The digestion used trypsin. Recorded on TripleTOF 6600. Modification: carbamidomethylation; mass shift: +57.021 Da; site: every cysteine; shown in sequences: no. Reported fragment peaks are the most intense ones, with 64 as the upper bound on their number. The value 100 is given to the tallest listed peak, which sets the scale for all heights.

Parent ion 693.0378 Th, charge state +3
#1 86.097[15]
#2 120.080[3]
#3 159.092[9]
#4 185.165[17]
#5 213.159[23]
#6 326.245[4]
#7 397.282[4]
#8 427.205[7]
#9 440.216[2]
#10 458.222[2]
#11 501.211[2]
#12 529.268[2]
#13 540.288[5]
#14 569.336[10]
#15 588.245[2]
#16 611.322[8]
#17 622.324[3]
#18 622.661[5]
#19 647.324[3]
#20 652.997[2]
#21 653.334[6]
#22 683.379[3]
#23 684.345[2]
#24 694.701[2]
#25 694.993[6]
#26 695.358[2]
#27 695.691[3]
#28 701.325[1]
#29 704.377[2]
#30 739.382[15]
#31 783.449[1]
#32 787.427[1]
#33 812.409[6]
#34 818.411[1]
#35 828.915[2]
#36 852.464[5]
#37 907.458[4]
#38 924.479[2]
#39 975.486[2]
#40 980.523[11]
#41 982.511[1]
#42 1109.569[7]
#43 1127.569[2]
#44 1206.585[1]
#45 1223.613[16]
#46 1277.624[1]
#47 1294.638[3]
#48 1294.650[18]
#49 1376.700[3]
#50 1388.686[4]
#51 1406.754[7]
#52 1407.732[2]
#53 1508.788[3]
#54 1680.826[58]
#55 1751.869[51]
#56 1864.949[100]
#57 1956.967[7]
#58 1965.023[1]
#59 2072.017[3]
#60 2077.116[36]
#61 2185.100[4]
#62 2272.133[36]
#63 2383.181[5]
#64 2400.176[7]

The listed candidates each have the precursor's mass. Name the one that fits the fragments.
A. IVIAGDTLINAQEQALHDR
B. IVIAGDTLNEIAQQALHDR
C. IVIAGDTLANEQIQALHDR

Option C: IVIAGDTLANEQIQALHDR. Tally of matched b and y ions: 18 for A, 18 for B and 22 for C.

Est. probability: 0.99
Marked peaks: y3+ +HDR 427.205 | y4+ +L 540.288 | y5+ +A 611.322 | y6+ +Q 739.382 | y7+ +I 852.464 | y8+ +Q 980.523 | y9+ +E 1109.569 | y10+ +N 1223.613 | y11+ +A 1294.650 | y12+ +L 1407.732 | y12++ 704.377 | y13+ +T 1508.788 | y14++ +D 812.409 | y15+ +G 1680.826 | y16+ +A 1751.869 | y17+ +I 1864.949 | y17+++ 622.324 | y18++ +V 982.511 | b2+ +IV 213.159 | b3+ +I 326.245 | b4+ +A 397.282 | b6+ +GD 569.336 | b8+ +TL 783.449 | y10-NH3+ 1206.585 | y11-NH3+ 1277.624 | y12-H2O++ 695.358 | y17-NH3++ 924.479 | a2+ 185.165 | imm L/I 86.097 | y17+++ isotope 622.661